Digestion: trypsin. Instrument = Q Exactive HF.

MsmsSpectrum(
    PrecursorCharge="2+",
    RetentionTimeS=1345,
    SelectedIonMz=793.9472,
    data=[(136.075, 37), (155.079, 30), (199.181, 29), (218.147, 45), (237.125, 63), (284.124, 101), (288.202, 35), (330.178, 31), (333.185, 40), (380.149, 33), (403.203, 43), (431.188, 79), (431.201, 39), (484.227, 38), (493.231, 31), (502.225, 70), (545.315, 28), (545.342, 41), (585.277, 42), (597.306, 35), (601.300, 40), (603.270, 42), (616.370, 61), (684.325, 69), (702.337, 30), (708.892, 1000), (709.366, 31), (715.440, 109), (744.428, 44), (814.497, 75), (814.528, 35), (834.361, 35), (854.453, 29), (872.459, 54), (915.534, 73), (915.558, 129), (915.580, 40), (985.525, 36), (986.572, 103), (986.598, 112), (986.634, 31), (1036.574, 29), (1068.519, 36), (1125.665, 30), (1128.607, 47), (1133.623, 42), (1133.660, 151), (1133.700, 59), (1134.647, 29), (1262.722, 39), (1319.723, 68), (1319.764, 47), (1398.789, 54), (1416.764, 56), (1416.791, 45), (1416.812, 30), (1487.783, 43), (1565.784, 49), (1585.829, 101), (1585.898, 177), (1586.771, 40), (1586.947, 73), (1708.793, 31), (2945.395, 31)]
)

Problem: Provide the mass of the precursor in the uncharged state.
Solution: 1585.880 Da [(m/z − 1.00728) × 2].

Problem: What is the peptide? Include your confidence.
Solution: VAPGEFATVVALVDAK
Reliability: almost certain

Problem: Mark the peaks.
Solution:
218.147 y2
284.124 int PGE
601.300 b6
616.370 y6
708.892 y14^2+
715.440 y7
814.497 y8
854.453 b9-H2O
872.459 b9
915.558 y9
986.598 y10
1133.660 y11
1262.722 y12
1319.723 y13
1398.789 y14-H2O
1416.764 y14
1487.783 y15

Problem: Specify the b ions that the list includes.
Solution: b6 and b9.